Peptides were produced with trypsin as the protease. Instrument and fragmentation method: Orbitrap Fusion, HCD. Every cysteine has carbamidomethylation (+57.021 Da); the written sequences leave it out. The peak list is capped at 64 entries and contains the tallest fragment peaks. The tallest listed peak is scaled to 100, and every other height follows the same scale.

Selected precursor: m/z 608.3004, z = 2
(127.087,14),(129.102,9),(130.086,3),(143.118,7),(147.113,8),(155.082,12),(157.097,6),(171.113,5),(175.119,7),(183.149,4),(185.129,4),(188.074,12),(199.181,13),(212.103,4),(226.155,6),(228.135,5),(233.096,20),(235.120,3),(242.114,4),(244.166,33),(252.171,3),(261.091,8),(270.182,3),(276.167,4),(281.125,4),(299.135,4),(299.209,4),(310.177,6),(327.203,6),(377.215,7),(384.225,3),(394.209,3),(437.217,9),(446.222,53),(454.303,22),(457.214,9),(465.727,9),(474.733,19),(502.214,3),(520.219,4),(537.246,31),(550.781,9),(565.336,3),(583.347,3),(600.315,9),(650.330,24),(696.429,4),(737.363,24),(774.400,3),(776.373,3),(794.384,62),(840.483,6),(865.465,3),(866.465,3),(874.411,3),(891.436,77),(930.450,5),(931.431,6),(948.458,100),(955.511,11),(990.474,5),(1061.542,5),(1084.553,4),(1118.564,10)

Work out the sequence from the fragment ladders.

Precursor record: m/z 608.3004 | charge 2+ | neutral mass 1214.586 Da.

y-ion ladder, read starting at the C-terminus, from H2O plus a proton (19.018):
y1 147.113: +128.095 = K
y2 244.166: +97.053 = P
y4 454.303: +210.137 = a gap that fits L/I + P (order open)
y5 583.347: +129.044 = E
y6 696.429: +113.082 = L/I
y8 840.483: +144.054 = a gap that fits G + S (order open)
y9 955.511: +115.028 = D
y10 1084.553: +129.042 = E
Going from the last y ion to the whole peptide (MH+): 131.04 = M

The steps fix MED<gap 144.054>LE<gap 210.137>PK, where a mass stands for residues that they leave open. L is written for L/I.

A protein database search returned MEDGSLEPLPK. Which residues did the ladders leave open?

- GS: calculated 144.053, observed 144.054
- PL: calculated 210.137, observed 210.137
The peptide's calculated mass is 1214.585 Da.

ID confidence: 99%
Peak labels:
129.102  y1-H2O+
130.086  y1-NH3+
147.113  y1+
226.155  y2-H2O+
233.096  a2+
244.166  y2+
261.091  b2+
454.303  y4+
565.336  y5-H2O+
583.347  y5+
696.429  y6+
840.483  y8+
955.511  y9+
1084.553  y10+